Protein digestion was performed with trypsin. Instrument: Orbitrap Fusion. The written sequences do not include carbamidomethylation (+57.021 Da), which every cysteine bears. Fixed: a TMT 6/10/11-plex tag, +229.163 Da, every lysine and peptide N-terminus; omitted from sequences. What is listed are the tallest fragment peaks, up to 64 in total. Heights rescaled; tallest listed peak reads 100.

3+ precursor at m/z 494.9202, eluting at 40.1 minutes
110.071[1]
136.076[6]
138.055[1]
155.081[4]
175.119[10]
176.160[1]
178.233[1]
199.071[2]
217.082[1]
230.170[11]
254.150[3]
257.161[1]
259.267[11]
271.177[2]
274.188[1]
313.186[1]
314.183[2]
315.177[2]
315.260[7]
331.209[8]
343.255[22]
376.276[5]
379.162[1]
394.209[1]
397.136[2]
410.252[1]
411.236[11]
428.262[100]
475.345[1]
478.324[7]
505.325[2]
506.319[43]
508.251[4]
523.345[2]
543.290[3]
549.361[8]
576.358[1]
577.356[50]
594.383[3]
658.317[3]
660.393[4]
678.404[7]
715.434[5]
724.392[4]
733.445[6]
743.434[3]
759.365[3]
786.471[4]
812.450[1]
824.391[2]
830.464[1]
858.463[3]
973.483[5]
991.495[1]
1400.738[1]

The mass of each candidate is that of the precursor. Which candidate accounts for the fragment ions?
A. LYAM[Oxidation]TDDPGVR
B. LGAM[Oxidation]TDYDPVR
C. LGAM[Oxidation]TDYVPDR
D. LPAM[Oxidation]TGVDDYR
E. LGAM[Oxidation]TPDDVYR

LYAM[Oxidation]TDDPGVR, labeled A. Matched b and y ions per candidate: 11 for A, 3 for B, 2 for C, 2 for D and 2 for E.

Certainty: 0.99
Interpreted peaks: imm(Y) 136.076; internal PG 155.081; y1 175.119; internal TD-H2O 199.071; internal TD 217.082; intact tag 230.170; internal PGV 254.150; y2-NH3 257.161; y2 274.188; y3-NH3 314.183; a1 315.260; y3 331.209; b1 343.255; y4-H2O 410.252; y4-NH3 411.236; y4 428.262; a2 478.324; b2 506.319; y5 543.290; a3 549.361; b3 577.356; y6 658.317; b4-CH4SO 660.393; b4 724.392; y7 759.365; b7-CH4SO 991.495